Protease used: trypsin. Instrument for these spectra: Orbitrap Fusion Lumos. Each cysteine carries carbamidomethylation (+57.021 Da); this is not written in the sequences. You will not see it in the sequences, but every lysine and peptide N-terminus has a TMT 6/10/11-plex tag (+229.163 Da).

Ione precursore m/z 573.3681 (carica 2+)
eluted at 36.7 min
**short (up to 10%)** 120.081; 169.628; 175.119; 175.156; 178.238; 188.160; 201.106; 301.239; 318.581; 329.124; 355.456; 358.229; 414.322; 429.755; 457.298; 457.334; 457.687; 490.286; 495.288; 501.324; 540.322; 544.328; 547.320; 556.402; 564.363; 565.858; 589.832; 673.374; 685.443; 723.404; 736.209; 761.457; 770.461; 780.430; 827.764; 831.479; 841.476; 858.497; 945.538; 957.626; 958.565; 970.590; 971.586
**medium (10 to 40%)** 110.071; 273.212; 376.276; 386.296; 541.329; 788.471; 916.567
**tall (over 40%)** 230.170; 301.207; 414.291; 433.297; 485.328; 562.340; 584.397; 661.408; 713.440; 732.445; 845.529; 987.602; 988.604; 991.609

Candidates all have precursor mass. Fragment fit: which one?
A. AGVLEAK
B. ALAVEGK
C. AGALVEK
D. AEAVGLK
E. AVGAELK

Answer: B
Matched ions (b and y): 6 for A, 12 for B, 5 for C, 4 for D and 5 for E.

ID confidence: 99%
Ions assigned: 230.170 cleaved tag, 273.212 a1, 301.207 b1, 376.276 y1, 386.296 a2, 414.291 b2, 433.297 y2, 457.334 a3, 485.328 b3, 544.328 y3-18, 556.402 a4, 562.340 y3, 564.363 precursor-18(2+), 584.397 b4, 661.408 y4, 685.443 a5, 713.440 b5, 732.445 y5, 770.461 b6, 845.529 y6